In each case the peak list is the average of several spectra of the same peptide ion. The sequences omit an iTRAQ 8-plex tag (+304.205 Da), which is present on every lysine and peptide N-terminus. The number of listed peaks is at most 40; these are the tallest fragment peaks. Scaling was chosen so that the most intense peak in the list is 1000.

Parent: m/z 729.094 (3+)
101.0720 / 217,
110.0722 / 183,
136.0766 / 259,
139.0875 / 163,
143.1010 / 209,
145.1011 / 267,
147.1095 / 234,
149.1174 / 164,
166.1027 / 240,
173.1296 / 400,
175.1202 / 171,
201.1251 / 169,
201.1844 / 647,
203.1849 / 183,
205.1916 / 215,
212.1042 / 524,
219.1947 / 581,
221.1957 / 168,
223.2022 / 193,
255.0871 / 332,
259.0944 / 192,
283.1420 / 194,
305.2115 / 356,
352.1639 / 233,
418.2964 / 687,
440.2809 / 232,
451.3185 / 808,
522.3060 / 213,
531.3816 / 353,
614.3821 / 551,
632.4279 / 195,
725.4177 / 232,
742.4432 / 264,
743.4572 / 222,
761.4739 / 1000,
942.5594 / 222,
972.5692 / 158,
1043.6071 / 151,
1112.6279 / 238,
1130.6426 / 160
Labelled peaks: immonium Q at 101.0720; immonium Y at 136.0766; internal SI-CO at 173.1296; internal SI at 201.1251; internal PN at 212.1042; internal PNA at 283.1420; tag ion at 305.2115; b1 at 418.2964; y1 at 451.3185; b2 at 531.3816; y2 at 614.3821; b3 at 632.4279; y3-NH3 at 725.4177; y3 at 742.4432; b4-H2O at 743.4572; b4 at 761.4739; y5 at 942.5594; b6 at 972.5692; b7 at 1043.6071; b8-H2O at 1112.6279; b8 at 1130.6426
Top hit: ILTEPNASITVQYK
Probability: 99%
PTMs: only the fixed ones
Intensity explained: 60%
Taxon: Escherichia coli

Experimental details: Sample organism: Escherichia coli. Fragmentation | HCD.